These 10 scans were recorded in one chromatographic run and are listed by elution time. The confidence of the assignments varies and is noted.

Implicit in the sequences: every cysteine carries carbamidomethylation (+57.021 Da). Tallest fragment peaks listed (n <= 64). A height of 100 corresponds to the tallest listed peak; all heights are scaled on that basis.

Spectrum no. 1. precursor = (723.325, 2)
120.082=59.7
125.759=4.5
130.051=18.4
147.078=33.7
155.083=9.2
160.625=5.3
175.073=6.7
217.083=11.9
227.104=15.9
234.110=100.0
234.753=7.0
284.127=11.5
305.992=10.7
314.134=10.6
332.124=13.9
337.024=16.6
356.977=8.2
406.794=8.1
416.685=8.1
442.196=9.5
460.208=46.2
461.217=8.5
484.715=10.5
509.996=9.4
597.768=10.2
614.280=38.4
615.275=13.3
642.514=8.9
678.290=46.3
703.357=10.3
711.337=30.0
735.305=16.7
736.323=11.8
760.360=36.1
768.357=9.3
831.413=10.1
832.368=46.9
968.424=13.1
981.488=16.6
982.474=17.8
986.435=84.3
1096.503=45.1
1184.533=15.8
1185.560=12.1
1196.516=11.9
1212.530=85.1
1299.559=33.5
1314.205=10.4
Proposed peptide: DSFDGRGPPGPESQ, 99%
PTMs: none | Organism: Homo sapiens
Peak annotations: imm(F) (120.082), y1-17 (130.051), y1 (147.078), internal-GP (155.083), a2 (175.073), y2-17 (217.083), internal-PE (227.104), y2 (234.110), internal-GPE (284.127), b3-18 (332.124), b8^2 (416.685), y4-18 (442.196), y4 (460.208), b10-18^2 (484.715), b12-18^2 (597.768), y6 (614.280), b6 (678.290), y7 (711.337), b7 (735.305), y8 (768.357), b8 (832.368), b10-18 (968.424), y10 (981.488), b10 (986.435), y11 (1096.503), a12 (1184.533), b12 (1212.530), b13 (1299.559)

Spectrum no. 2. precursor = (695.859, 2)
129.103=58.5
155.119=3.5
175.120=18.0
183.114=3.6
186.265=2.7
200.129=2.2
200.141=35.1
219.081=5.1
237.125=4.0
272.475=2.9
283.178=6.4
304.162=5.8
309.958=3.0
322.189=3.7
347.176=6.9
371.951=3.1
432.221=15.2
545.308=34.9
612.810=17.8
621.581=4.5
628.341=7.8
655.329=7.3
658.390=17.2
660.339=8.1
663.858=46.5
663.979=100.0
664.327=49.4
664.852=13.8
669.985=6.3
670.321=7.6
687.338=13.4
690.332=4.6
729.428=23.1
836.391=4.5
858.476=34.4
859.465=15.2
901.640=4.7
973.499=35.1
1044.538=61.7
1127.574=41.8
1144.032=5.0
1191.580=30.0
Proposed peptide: AKM[Oxidation]ADEAILQER, 99%
PTMs: oxidation on M3 | Organism: Homo sapiens
Peak annotations: y1 (175.120), b2-17 (183.114), b2 (200.141), internal-M[Oxidation]A (219.081), b3-64 (283.178), y2 (304.162), b3 (347.176), y3 (432.221), y4 (545.308), y11-64^2 (628.341), y5 (658.390), y11^2 (660.339), prec-64^2 (663.858), prec-17^2 (687.338), y6 (729.428), y7 (858.476), y8 (973.499), y9 (1044.538), y10-64 (1127.574), y10 (1191.580)

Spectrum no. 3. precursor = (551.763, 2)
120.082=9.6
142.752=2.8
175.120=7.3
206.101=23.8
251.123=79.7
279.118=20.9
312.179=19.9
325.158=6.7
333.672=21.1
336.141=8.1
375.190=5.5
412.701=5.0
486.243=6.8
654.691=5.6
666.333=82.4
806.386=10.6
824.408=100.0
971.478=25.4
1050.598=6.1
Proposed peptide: MFGTPQEHR, 99%
PTMs: none | Organism: Homo sapiens
Peak annotations: imm(F) (120.082), y1 (175.120), a2 (251.123), b2 (279.118), y2 (312.179), y5-17^2 (325.158), y5^2 (333.672), b3 (336.141), y6-18^2 (375.190), y8^2 (486.243), y5 (666.333), y7 (824.408), y8 (971.478)

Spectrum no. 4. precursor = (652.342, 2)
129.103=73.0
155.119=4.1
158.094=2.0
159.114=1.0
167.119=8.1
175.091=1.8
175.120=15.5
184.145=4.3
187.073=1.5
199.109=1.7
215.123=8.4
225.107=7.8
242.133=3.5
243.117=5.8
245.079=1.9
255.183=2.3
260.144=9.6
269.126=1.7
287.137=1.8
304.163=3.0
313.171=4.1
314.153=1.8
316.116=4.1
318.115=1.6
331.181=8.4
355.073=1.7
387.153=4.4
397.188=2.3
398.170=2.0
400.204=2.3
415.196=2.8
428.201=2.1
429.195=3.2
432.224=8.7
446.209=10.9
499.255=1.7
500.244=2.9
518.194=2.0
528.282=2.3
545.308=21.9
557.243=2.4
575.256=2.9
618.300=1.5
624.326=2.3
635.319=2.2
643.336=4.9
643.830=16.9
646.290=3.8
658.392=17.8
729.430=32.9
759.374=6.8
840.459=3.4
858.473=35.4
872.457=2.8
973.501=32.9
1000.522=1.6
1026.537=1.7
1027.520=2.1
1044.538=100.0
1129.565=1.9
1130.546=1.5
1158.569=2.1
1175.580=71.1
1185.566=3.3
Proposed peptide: KMADEAILQER, 99%
PTMs: none | Organism: Homo sapiens
Peak annotations: y1-17 (158.094), y1 (175.120), internal-AD (187.073), b2-18 (242.133), b2-17 (243.117), internal-DE (245.079), b2 (260.144), y2-17 (287.137), y2 (304.163), b3-18 (313.171), b3-17 (314.153), internal-ADE (316.116), internal-MAD (318.115), b3 (331.181), internal-ADEA (387.153), y3-17 (415.196), b4-18 (428.201), y3 (432.224), b4 (446.209), y4-17 (528.282), y4 (545.308), b5-18 (557.243), b5 (575.256), a6 (618.300), prec-18^2 (643.336), prec-17^2 (643.830), b6 (646.290), y5 (658.392), y6 (729.430), b7 (759.374), y7-18 (840.459), y7 (858.473), b8 (872.457), y8 (973.501), b9 (1000.522), y9-18 (1026.537), y9-17 (1027.520), y9 (1044.538), b10 (1129.565), y10 (1175.580)

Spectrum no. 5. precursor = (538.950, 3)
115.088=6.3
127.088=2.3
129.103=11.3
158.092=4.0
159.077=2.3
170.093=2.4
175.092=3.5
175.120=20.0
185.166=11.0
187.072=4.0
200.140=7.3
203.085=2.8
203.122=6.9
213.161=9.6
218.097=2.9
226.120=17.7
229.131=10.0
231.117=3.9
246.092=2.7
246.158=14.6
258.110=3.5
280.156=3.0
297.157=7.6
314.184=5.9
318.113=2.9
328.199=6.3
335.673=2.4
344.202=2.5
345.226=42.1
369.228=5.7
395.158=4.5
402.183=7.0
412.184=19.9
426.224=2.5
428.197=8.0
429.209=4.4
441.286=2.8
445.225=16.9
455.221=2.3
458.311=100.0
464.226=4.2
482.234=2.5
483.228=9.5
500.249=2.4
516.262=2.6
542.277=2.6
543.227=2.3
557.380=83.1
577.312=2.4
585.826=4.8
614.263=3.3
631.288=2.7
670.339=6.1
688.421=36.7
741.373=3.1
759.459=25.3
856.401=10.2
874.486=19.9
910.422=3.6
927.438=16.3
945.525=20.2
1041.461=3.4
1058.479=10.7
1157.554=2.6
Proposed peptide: [Carbamyl]-RNMPQADAMVLVAR, 99%
PTMs: carbamylation on the N-terminus | Organism: Homo sapiens
Peak annotations: y1-17 (158.092), internal-AD-28 (159.077), internal-AM-28 (175.092), y1 (175.120), internal-VL-28 (185.166), internal-AD (187.072), internal-AM (203.085), internal-MV-28 (203.122), internal-VL (213.161), internal-NM-28 (218.097), internal-PQ (226.120), y2-17 (229.131), internal-MV (231.117), internal-NM (246.092), y2 (246.158), internal-ADA (258.110), internal-PQA (297.157), internal-DAM (318.113), y3-17 (328.199), internal-MVL (344.202), y3 (345.226), internal-PQAD (412.184), internal-MPQA (428.197), y4-17 (441.286), y4 (458.311), y5 (557.380), y11-17^2 (577.312), y11^2 (585.826), internal-PQADAM (614.263), y6 (688.421), y7 (759.459), y8 (874.486), y9 (945.525)

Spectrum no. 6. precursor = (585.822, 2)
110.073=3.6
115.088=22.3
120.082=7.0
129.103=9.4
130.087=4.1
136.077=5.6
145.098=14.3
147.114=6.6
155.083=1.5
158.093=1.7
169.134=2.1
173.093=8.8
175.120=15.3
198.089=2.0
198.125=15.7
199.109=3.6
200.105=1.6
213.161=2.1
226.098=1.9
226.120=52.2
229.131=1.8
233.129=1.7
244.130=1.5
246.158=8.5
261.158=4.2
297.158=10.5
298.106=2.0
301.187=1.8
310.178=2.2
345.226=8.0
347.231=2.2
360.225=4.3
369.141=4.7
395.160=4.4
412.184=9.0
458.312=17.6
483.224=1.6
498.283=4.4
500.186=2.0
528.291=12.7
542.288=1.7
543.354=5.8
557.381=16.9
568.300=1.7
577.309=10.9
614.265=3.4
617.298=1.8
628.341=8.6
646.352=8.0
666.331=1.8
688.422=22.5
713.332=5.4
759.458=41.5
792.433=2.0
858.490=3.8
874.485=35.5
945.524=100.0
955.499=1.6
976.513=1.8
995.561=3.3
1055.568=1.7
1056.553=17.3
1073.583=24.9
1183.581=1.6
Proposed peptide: PQADAMVLVAR, 99%
PTMs: none | Organism: Homo sapiens
Peak annotations: y1-17 (158.093), y1 (175.120), a2 (198.125), internal-QA (200.105), internal-VL (213.161), b2 (226.120), y2-17 (229.131), y2 (246.158), b3 (297.158), y3 (345.226), b4-17 (395.160), b4 (412.184), y4 (458.312), b5 (483.224), y10-18^2 (528.291), y5 (557.381), prec-17^2 (577.309), b6 (614.265), y6 (688.422), b7 (713.332), y7 (759.458), y8 (874.485), y9 (945.524), y10-18 (1055.568), y10-17 (1056.553), y10 (1073.583)

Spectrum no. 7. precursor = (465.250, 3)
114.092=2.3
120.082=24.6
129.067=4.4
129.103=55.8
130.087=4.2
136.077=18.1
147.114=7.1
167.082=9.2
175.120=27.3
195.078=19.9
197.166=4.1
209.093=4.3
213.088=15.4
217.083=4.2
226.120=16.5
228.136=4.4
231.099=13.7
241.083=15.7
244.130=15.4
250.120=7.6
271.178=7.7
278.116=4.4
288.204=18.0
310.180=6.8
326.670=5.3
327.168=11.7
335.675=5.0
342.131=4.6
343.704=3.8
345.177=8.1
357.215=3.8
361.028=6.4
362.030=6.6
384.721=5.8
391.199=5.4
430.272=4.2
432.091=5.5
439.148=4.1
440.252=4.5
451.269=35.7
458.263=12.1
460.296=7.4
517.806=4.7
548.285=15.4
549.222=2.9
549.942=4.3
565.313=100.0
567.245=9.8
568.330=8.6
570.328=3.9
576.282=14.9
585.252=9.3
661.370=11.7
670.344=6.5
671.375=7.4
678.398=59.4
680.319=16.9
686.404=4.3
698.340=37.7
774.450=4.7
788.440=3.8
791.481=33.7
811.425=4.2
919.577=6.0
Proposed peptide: EETDKIINYLR, 99%
PTMs: none | Organism: Homo sapiens
Peak annotations: imm(Y) (136.077), y1 (175.120), internal-TD (217.083), internal-IN (228.136), a2 (231.099), b2-18 (241.083), internal-DK (244.130), internal-NY-28 (250.120), y2-17 (271.178), internal-NY (278.116), y2 (288.204), internal-TDK-18 (327.168), b3-18 (342.131), internal-TDK (345.177), internal-DKI (357.215), internal-INY (391.199), y3 (451.269), internal-TDKI (458.263), y7^2 (460.296), y8^2 (517.806), y4-17 (548.285), y4 (565.313), y9^2 (568.330), b5-18 (585.252), y5-17 (661.370), y5 (678.398), b6-18 (698.340), y6-17 (774.450), y6 (791.481), b7-18 (811.425), y7 (919.577)

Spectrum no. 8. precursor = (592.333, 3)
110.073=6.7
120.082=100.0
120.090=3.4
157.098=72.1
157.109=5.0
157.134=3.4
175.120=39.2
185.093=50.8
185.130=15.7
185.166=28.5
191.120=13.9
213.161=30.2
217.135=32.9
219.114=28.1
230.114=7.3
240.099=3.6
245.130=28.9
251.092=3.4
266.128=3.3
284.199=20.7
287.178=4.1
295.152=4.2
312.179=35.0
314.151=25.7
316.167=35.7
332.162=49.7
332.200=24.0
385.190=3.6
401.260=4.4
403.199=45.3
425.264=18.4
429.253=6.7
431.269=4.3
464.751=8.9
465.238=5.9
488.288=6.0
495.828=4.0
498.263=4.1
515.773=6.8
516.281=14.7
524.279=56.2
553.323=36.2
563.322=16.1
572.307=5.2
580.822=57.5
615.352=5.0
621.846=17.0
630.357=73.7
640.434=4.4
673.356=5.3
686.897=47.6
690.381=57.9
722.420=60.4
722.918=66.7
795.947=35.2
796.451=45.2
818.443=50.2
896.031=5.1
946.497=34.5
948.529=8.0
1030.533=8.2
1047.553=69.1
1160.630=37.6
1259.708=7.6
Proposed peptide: SPFAIVITQQHQIHR, 99%
PTMs: none | Organism: Homo sapiens
Peak annotations: imm(H) (110.073), imm(F) (120.082), a2 (157.098), y1-18 (157.109), internal-AI-28 (157.134), y1 (175.120), b2 (185.093), internal-AI (185.130), internal-IV-28 (185.166), internal-FA-28 (191.120), internal-IV (213.161), internal-PF-28 (217.135), internal-FA (219.114), internal-TQ (230.114), internal-PF (245.130), internal-QH (266.128), internal-AIV (284.199), y2-17 (295.152), y2 (312.179), b3-18 (314.151), internal-PFA (316.167), b3 (332.162), internal-FAI (332.200), b4-18 (385.190), b4 (403.199), y3 (425.264), internal-PFAI (429.253), internal-FAIV (431.269), y7-17^2 (465.238), a5 (488.288), y8-17^2 (515.773), b5 (516.281), y8^2 (524.279), y4 (553.323), y14^3 (563.322), y9-17^2 (572.307), y9^2 (580.822), b6 (615.352), y10-17^2 (621.846), y10^2 (630.357), y5-17 (673.356), y11^2 (686.897), y5 (690.381), y12^2 (722.420), y12^2 iso1 (722.918), y13^2 (795.947), y13^2 iso1 (796.451), y6 (818.443), y7 (946.497), y8-17 (1030.533), y8 (1047.553), y9 (1160.630), y10 (1259.708)

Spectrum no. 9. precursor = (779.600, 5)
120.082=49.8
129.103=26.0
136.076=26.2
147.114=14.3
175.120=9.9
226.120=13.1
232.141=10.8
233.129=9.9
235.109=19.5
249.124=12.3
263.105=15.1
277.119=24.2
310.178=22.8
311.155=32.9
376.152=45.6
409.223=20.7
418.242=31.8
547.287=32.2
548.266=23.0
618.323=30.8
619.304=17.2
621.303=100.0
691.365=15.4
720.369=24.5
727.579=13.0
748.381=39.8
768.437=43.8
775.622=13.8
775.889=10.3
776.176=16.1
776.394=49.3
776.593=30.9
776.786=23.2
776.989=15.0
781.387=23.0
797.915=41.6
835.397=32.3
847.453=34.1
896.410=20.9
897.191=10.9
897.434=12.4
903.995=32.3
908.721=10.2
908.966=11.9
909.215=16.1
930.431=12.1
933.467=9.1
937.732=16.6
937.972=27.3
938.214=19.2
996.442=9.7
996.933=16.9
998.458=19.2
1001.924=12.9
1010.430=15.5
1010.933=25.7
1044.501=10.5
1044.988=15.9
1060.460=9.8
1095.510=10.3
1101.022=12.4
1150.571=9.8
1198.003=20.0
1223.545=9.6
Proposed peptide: EEIQRRFDAERPVDCSVIVVNKQTKDYAESVGR, 90%
PTMs: only the fixed ones | Organism: Homo sapiens
Peak annotations: imm(F) (120.082), imm(Y) (136.076), y1 (175.120), y2 (232.141), y4 (418.242), y5 (547.287), y6 (618.323), y12^2 (691.365), y13^2 (748.381), y7 (781.387), y14^2 (797.915), y15^2 (847.453), y8 (896.410), y16^2 (903.995), b17^2 (1044.501), b19^2 (1150.571)

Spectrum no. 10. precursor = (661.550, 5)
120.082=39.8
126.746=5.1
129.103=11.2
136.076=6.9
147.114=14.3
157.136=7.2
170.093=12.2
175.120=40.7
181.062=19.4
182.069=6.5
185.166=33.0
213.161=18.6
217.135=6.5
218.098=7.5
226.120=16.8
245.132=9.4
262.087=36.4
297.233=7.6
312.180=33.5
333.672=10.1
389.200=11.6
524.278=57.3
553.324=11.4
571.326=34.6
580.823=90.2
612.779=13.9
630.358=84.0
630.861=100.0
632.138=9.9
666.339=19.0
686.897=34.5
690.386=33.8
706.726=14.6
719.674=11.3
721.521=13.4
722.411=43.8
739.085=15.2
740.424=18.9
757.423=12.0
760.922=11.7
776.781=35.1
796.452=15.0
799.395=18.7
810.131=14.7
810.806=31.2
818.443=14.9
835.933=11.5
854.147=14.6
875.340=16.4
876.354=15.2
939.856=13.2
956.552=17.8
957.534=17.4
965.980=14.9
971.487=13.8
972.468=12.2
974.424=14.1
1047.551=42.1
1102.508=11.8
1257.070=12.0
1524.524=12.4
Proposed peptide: EVSLSQ[Deamidated]ALEDVSRGGSPFAIVITQQHQIHR, 45%; alternatively EVSLSQALEDVSRGGSPFAIVITQQHQIHR via the M+1 peak, 40%
Either deamidation, or the instrument picked a heavier isotope.
Organism: Homo sapiens
Peak annotations (top candidate): imm(F) (120.082), y1 (175.120), y2 (312.180), y8^2 (524.278), y4 (553.324), y9^2 (580.823), y10^2 (630.358), y10^2 iso1 (630.861), y11^2 (686.897), y5 (690.386), y12^2 (722.411), y6 (818.443), y8 (1047.551)

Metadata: The origin of the sample is Homo sapiens. Fragmentation = HCD.